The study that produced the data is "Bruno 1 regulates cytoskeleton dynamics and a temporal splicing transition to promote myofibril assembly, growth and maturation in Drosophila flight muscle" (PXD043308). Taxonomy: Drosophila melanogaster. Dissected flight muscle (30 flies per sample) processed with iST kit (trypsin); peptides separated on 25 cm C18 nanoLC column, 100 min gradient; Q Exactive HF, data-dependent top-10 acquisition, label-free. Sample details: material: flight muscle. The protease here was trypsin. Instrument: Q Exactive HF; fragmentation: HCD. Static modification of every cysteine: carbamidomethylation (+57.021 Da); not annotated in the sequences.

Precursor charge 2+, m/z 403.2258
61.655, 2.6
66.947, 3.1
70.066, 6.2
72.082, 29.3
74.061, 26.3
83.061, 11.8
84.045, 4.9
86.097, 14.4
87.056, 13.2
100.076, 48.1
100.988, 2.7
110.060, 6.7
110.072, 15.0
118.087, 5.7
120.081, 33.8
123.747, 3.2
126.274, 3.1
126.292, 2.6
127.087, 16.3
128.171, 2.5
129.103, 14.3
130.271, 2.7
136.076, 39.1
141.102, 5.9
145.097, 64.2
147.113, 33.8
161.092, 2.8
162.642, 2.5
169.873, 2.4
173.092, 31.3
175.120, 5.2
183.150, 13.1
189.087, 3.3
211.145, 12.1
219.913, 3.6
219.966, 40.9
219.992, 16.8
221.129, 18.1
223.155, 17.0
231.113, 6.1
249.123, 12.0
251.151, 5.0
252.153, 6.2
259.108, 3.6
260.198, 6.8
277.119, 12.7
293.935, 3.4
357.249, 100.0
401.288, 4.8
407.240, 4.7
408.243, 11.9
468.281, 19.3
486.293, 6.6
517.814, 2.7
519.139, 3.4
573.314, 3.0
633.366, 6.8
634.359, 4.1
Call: ATFEPLK
Probability correct: 98%
Competing matches: none
Elemental formula: C38H60N8O11 | Theoretical neutral mass: 804.4382 Da | Intensity explained: 56% | Backbone bonds with an ion: 5 of 6 | Precursor neutral mass: 804.437 Da
Peak labels: 70.066: immonium P, 74.061: immonium T, 84.045: immonium E-H2O, 86.097: immonium L/I, 120.081: immonium F, 129.103: y1-H2O, 145.097: a2, 147.113: y1, 173.092: b2, 183.150: int(PL-CO), 211.145: int(PL), 221.129: int(TF-CO), 231.113: int(TF-H2O), 249.123: int(TF), 259.108: int(FE-H2O), 260.198: y2, 277.119: int(FE), 357.249: y3, 468.281: y4-H2O, 486.293: y4, 633.366: y5